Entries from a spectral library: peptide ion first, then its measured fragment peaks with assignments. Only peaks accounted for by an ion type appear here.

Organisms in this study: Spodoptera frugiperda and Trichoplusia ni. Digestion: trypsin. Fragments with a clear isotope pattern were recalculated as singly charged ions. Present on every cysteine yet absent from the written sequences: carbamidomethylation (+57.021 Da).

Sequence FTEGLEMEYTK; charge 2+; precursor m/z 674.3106
120.081	602	imm(F)
129.102	41	y1-H2O+
147.113	79	y1+
187.071	39	EG internal
221.129	590	a2+
231.115	338	b2-H2O+
248.161	165	y2+
249.124	254	b2+
261.091	74	EM internal
288.119	77	TEG internal
300.157	61	EGL internal
360.155	92	b3-H2O+
390.132	54	EME internal
429.200	43	EGLE internal
522.259	63	y4-H2O+
540.269	213	y4+
671.307	394	y5+
782.340	124	y6-H2O+
800.350	476	y6+
913.435	188	y7+
970.456	996	y8+
1081.487	273	y9-H2O+
1099.499	999	y9+
1182.537	50	y10-H2O+
1200.547	377	y10+
Probability: 0.99